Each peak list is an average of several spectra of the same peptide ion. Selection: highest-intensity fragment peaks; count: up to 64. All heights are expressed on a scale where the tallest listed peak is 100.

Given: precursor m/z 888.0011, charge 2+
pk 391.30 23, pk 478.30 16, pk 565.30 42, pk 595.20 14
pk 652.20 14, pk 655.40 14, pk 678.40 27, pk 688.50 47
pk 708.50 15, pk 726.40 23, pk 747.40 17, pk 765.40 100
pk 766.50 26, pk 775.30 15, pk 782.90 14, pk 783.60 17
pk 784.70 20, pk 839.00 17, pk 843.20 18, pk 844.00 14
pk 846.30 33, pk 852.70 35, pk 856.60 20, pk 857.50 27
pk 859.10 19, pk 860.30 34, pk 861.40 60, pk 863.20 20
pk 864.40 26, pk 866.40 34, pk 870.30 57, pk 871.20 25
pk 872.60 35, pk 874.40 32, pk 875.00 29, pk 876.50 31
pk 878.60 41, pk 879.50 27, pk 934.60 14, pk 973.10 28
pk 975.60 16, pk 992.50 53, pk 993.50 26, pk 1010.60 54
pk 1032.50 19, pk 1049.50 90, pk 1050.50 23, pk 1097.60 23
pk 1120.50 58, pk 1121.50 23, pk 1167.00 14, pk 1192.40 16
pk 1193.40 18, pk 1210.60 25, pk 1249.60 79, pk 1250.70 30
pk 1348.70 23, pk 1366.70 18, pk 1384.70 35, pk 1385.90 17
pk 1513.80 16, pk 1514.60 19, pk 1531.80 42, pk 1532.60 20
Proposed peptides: {"LLSLVEAGNISLSSFPK": "99%"}
Modifications: none
Elemental formula: C81H135N19O25
Calculated monoisotopic mass: 1773.9877 Da
Matched intensity: 51%
Bond coverage: 12 of 16
Protein's organism: Schizosaccharomyces pombe
Order taken from the database: L1-L4, P16-K17
Ion assignments: 765.40 is y7 | 1049.50 is y10 | 1249.60 is y12 | 1120.50 is y11 | 1010.60 is b10 | 992.50 is y9 | 565.30 is y5 | 1531.80 is b15 | 878.60 is y8 | 1384.70 is b14 | 1250.70 is y12 iso1 | 678.40 is y6 | 766.50 is y7 iso1 | 1210.60 is b12 | 391.30 is y3 | 726.40 is b7 | 1097.60 is b11 | 1348.70 is y13 | 1121.50 is y11 iso1 | 1050.50 is y10 iso1 | 1032.50 is y10-17 | 1366.70 is b14-18 | 747.40 is y7-18 | 1513.80 is b15-18 | 478.30 is y4 | 708.50 is b7-18 | 655.40 is b6

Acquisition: The sample was prepared from Schizosaccharomyces pombe. Which fragmentation method? CID. Fragment tolerance: 0.5 m/z.